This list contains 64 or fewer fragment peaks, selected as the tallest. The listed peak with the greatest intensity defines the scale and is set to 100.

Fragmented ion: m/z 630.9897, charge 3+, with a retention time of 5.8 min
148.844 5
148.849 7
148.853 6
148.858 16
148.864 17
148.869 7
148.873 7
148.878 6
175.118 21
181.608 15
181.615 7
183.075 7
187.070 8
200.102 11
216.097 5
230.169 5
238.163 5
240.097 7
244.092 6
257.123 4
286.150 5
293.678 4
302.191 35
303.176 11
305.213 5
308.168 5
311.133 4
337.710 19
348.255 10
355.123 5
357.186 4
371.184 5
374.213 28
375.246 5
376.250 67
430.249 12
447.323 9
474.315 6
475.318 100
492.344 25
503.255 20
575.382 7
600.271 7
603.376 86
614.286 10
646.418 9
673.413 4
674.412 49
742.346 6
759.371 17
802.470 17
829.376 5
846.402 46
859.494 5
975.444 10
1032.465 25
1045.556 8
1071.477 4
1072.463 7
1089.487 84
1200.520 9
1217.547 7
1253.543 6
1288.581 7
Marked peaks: 175.12: y_1 | 187.07: internal GE | 200.10: internal QA | 216.10: internal SQ | 244.09: internal GGE | 257.12: internal QQ | 286.15: y_2-NH3 | 303.18: y_2 | 305.21: intact tag | 348.26: a_1 | 357.19: y_3-NH3 | 371.18: y_6-H2O++ | 374.21: y_3 | 376.25: b_1 | 447.32: a_2 | 475.32: b_2 | 503.26: y_4 | 575.38: a_3 | 600.27: y_11-H2O++ | 603.38: b_3 | 614.29: y_5-NH3 | 646.42: a_4 | 674.41: b_4 | 742.35: y_6-NH3 | 759.37: y_6 | 802.47: b_5 | 829.38: y_7-NH3 | 846.40: y_7 | 859.49: b_6 | 975.44: y_8 | 1032.47: y_9 | 1045.56: b_8 | 1071.48: y_10-H2O | 1072.46: y_10-NH3 | 1089.49: y_10 | 1200.52: y_11-NH3 | 1217.55: y_11 | 1288.58: y_12
What it could be:
  [+304.2071]-AVQAQGGESQQEAQR, 0.99
Modifications: a TMTpro tag on the N-terminus | Precursor mass error: -2.3 ppm | Cleavages seen: 13 of 14 | Protein: Nuclear mitotic apparatus protein 1 (NUMA1, Q14980) | Protein positions: 1574-1588 | Species: Homo sapiens | Precursor neutral mass: 1889.947 Da

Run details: Species sampled: Homo sapiens. enzyme=trypsin. Which instrument and fragmentation? Orbitrap Eclipse and HCD.